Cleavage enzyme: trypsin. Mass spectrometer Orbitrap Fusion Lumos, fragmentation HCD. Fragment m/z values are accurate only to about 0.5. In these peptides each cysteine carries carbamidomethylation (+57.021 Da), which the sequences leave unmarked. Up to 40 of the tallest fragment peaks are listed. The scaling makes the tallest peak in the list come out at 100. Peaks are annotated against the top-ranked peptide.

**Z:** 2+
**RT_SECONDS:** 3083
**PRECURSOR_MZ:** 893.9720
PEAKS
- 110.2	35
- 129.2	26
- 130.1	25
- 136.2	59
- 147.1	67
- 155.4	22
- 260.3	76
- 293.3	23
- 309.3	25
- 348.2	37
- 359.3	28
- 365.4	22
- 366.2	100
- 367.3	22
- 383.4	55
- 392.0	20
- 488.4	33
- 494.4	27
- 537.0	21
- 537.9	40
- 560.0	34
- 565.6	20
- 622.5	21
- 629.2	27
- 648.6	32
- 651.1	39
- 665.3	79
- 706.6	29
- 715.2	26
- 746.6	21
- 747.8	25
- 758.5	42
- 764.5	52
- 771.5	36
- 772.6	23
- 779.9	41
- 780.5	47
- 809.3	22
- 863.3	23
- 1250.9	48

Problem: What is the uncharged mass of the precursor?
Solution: Neutral mass = 2 × (m/z − 1.00728) = 1785.929 Da.

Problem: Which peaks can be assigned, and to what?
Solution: 110.2 [immonium H] | 129.2 [y1-H2O] | 136.2 [immonium Y] | 147.1 [y1] | 260.3 [y2] | 348.2 [b3-H2O] | 359.3 [y3] | 366.2 [b3] | 367.3 [b3 M+1] | 488.4 [y4] | 665.3 [b5] | 715.2 [b12++] | 764.5 [b6] | 779.9 [y13++] | 809.3 [y7] | 1250.9 [y11]

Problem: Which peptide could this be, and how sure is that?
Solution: EVHK[Carbamyl]QVVDSAYEVIK
Confidence in the match: 0.90
Competing matches: none found

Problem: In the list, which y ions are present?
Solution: y1, y2, y3, y4, y7, y11 and y13.

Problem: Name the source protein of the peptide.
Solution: L-lactate dehydrogenase A chain (Ldha, P06151, Mus musculus), residues 229 to 243.

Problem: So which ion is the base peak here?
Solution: m/z 366.2 is b3: the first 3 residues (EVH), charge 1+.

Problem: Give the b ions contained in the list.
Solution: b3, b5, b6 and b12.